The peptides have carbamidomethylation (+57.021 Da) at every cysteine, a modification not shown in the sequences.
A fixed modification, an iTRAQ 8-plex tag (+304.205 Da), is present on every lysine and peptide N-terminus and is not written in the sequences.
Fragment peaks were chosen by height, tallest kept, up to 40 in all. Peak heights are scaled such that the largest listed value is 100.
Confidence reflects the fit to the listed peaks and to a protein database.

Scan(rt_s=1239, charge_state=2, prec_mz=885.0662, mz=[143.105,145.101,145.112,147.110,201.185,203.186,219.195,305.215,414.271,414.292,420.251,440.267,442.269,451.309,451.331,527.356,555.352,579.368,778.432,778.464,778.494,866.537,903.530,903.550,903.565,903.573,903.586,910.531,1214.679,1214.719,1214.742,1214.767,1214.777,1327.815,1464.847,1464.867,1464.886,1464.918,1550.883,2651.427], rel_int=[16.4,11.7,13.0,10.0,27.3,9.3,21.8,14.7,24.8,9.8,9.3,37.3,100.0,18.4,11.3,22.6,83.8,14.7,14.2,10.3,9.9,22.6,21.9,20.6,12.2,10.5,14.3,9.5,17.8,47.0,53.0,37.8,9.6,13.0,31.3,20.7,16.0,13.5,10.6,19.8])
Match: HLPTLPNLGAK (90%)
Modified residues: only the fixed ones
Chemical formula: C67[13C]14H137N21[15N]2O20
Calculated mass: 1768.0821 Da
Neutral mass: 1768.118 Da
Order not shown by the fragments: P3-L5, P6-L8, G9-A10
Marked peaks:
442.269	b_1
555.352	b_2
1214.742	y_9
414.271	a_1
527.356	a_2
866.537	b_5
903.550	y_6
451.309	y_1
579.368	y_3
1327.815	y_10

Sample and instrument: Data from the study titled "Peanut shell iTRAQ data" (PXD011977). The analysed material came from Arachis hypogaea. Recorded for this sample: run type: fraction series; material: shell; extract: high-pH reversed-phase peptide fraction; itraq channels: mixed treatment conditions. Proteins were subjected to digestion with trypsin. Instrument = TripleTOF 5600.